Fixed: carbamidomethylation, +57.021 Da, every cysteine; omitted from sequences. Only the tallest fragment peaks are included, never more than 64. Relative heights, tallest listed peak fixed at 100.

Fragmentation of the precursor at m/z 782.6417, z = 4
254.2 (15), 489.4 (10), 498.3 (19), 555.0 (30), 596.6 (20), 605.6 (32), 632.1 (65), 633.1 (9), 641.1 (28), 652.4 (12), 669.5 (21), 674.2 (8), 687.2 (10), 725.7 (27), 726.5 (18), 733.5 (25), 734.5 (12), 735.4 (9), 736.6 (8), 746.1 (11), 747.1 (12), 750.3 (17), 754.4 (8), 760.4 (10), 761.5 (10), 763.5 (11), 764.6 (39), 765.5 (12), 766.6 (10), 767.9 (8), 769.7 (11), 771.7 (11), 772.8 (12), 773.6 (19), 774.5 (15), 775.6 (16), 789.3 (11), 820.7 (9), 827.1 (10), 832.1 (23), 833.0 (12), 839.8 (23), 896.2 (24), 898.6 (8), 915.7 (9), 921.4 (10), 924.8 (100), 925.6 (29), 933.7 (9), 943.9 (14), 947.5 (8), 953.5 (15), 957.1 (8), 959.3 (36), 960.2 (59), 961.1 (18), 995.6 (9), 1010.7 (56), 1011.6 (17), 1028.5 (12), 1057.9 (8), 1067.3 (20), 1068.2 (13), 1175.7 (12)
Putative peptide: RPHFLQSELTAGQLVYAHGGGGTQQDGFR
Assignment confidence: 0.90
Mods: none; Error: -0.2 ppm; Backbone bonds with an ion: 10 of 28; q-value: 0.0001; Protein match: Chondroitin sulfate proteoglycan 4 (Cspg4, Q00657); Species: Rattus norvegicus; Measured neutral mass: 3126.538 Da; Order not fixed by the main ion series: R1-P2, H3-E8, Y16-T23, Q24-R29
Assigned peaks:
254.2 15 b2
489.4 10 none
498.3 19 b8++
555.0 30 b9++ or y16+++
596.6 20 none
605.6 32 b10++
632.1 65 none
633.1 9 none
641.1 28 b11++
652.4 12 none
669.5 21 b12++
674.2 8 y20+++
687.2 10 none
725.7 27 y14++
726.5 18 none
733.5 25 none
734.5 12 none
735.4 9 none
736.6 8 none
746.1 11 none
747.1 12 none
750.3 17 y6
754.4 8 none
760.4 10 none
761.5 10 none
763.5 11 none
764.6 39 none
765.5 12 none
766.6 10 none
767.9 8 none
769.7 11 none
771.7 11 none
772.8 12 none
773.6 19 none
774.5 15 none
775.6 16 y15++
789.3 11 none
820.7 9 none
827.1 10 none
832.1 23 y16++
833.0 12 none
839.8 23 b15++
896.2 24 y17++
898.6 8 none
915.7 9 none
921.4 10 none
924.8 100 y18++
925.6 29 none
933.7 9 none
943.9 14 none
947.5 8 y9-H2O or b17-H2O++
953.5 15 none
957.1 8 none
959.3 36 none
960.2 59 y19++
961.1 18 none
995.6 9 b8
1010.7 56 y20++
1011.6 17 none
1028.5 12 none
1057.9 8 y21-H2O++
1067.3 20 y21++
1068.2 13 none
1175.7 12 none

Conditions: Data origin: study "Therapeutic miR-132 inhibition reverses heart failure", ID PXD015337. Species sampled: Rattus norvegicus. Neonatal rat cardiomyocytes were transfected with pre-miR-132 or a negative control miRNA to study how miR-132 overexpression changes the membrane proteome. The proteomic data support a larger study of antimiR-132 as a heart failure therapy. Recorded for this sample: material: neonatal rat cardiomyocytes, membrane protein fraction. Protease used: trypsin. Instrument | Orbitrap Fusion Lumos. Fragments were measured at unit resolution, so match them within 0.5 m/z.